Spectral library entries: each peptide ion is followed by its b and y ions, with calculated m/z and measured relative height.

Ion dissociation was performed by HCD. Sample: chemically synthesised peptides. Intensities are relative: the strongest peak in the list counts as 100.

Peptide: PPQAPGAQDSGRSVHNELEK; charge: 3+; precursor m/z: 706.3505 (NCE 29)
147.113[16] y1
276.155[10] y2
323.171[7] b3
389.239[11] y3
394.208[18] b4
628.323[32] y11^2
685.837[7] y12^2
862.405[100] b9
862.422[100] y16^2
864.906[19] b17^2
897.940[42] y17^2
921.448[22] b18^2
961.969[20] y18^2
985.969[19] b19^2
1010.496[17] y19^2

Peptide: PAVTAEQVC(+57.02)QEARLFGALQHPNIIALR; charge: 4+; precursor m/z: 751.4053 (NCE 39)
169.097[100] b2
175.119[21] y1
268.166[22] b3
288.203[2] y2
359.240[8] y3
369.213[6] b4
398.756[8] y7^2
440.250[3] b5
467.285[7] y8^2
472.324[9] y4
569.293[2] b6
585.408[7] y5
587.856[1] y10^2
597.356[1] y16^3
651.886[1] y12^2
697.352[2] b7
699.451[9] y6
720.849[1] b13^2
725.420[1] y13^2
736.400[1] y19^3
769.423[1] y20^3
777.391[1] b14^2
796.504[72] y7
812.109[1] y21^3
855.124[1] y22^3
860.012[1] y15^2
878.803[1] y23^3
895.531[3] y16^2
912.485[1] y24^3
933.563[11] y8
960.052[2] y17^2
1024.082[3] y18^2
1061.621[4] y9
1104.097[9] y19^2
1153.631[7] y20^2
1217.660[4] y21^2
1282.182[3] y22^2
1302.764[2] y12
1317.700[2] y23^2
1368.224[2] y24^2
1449.833[2] y13
1562.917[1] y14

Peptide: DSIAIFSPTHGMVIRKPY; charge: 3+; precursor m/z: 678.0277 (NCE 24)
182.081[5] y1
203.066[4] b2
279.134[6] y2
316.150[17] b3
387.187[34] b4
388.245[1] y6^2
407.229[1] y3
500.271[9] b5
550.805[1] y9^2
563.330[1] y4
601.329[1] y10^2
647.340[2] b6
649.856[18] y11^2
676.414[1] y5
678.834[9] b13^2
693.372[32] y12^2
734.372[1] b7
766.906[100] y13^2
823.448[60] y14^2
858.966[87] y15^2
915.508[6] y16^2
963.544[2] y8

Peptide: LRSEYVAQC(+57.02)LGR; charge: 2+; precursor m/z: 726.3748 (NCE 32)
175.119[36] y1
232.140[14] y2
270.192[24] b2
345.224[9] y3
357.224[5] b3
410.222[3] b7^2
474.251[4] b8^2
486.267[31] b4
505.255[14] y4
554.266[9] b9^2
633.314[19] y5
649.330[13] b5
669.833[18] y11^2
704.351[67] y6
748.399[28] b6
803.419[36] y7
819.436[26] b7
947.495[30] b8
966.483[58] y8
1095.525[21] y9
1107.525[18] b9
1182.557[100] y10
1220.609[10] b10
1277.631[18] b11

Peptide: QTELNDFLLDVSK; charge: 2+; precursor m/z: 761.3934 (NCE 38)
147.113[29] y1
230.114[27] b2
234.145[100] y2
333.213[48] y3
359.156[14] b3
448.240[63] y4
561.324[47] y5
586.283[8] b5
674.408[23] y6
701.310[4] b6
821.477[16] y7
848.378[1] b7
936.504[12] y8
961.463[1] b8
1050.547[13] y9
1163.631[5] y10
1292.673[3] y11
1393.721[1] y12

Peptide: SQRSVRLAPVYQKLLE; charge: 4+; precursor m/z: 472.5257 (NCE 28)
148.060[16] y1
216.098[1] b2
261.145[3] y2
300.179[7] b8^3
315.695[1] y5^2
332.530[3] b9^3
357.704[1] b6^2
374.229[1] y3
397.226[5] y6^2
414.246[2] b7^2
449.764[95] b8^2
498.291[5] b9^2
502.324[11] y4
505.291[1] b13^3
542.986[15] b14^3
547.825[100] b10^2
580.681[11] b15^3
629.357[16] b11^2
630.382[14] y5
693.386[10] b12^2
757.434[6] b13^2
793.445[9] y6
813.976[2] b14^2

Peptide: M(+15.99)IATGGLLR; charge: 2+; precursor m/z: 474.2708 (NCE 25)
175.119[3] y1
261.127[32] b2
288.203[2] y2
308.692[1] y6^2
332.164[23] b3
344.211[1] y7^2
400.753[1] y8^2
401.287[1] y3
433.212[3] b4
458.309[5] y4
490.233[1] b5
515.330[21] y5
547.254[1] b6
616.378[42] y6
660.339[1] b7
687.415[100] y7
773.423[1] b8
800.499[6] y8

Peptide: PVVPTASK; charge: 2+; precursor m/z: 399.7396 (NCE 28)
147.113[100] y1
197.128[74] b2
296.197[25] b3
503.282[85] y5
602.351[69] y6
701.419[17] y7